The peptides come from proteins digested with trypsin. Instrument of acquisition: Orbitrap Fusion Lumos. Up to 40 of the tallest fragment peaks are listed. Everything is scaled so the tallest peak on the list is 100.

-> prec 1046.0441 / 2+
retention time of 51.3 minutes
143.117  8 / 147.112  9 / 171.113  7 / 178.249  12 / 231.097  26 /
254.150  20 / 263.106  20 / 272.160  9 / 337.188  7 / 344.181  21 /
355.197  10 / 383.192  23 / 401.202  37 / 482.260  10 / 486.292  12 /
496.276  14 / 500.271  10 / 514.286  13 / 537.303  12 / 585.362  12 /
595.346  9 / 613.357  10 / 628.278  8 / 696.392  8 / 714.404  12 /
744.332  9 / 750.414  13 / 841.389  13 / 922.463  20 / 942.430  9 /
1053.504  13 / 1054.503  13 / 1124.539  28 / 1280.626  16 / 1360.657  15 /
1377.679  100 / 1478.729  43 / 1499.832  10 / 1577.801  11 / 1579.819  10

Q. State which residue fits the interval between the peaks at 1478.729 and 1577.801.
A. Measured gap 99.072 versus residue mass 99.068: a match to valine (V).

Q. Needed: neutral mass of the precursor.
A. It comes to 2090.074 Da, via (m/z − 1.00728) × 2.

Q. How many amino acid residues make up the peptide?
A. It contains 20 residues.

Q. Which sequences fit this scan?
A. GITELVTPGVAMGDNVLNYK
How sure: very strong

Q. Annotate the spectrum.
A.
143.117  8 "a2" / 147.112  9 "y1" / 171.113  7 "b2" / 178.249  12 "none" / 231.097  26 "internal-TE" /
254.150  20 "b3-H2O" / 263.106  20 "none" / 272.160  9 "b3" / 337.188  7 "none" / 344.181  21 "internal-ITE" /
355.197  10 "internal-VTPG" / 383.192  23 "b4-H2O" / 401.202  37 "b4" / 482.260  10 "none" / 486.292  12 "a5" /
496.276  14 "b5-H2O" / 500.271  10 "none" / 514.286  13 "b5" / 537.303  12 "y4" / 585.362  12 "a6" /
595.346  9 "b6-H2O" / 613.357  10 "b6" / 628.278  8 "none" / 696.392  8 "b7-H2O" / 714.404  12 "b7" /
744.332  9 "none" / 750.414  13 "y6" / 841.389  13 "none" / 922.463  20 "y8" / 942.430  9 "none" /
1053.504  13 "y9" / 1054.503  13 "y9 M+1" / 1124.539  28 "y10" / 1280.626  16 "y12" / 1360.657  15 "y13-NH3" /
1377.679  100 "y13" / 1478.729  43 "y14" / 1499.832  10 "none" / 1577.801  11 "y15" / 1579.819  10 "none"

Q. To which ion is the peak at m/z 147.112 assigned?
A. It is y1 at m/z 147.112: the last residue (K), charge 1+.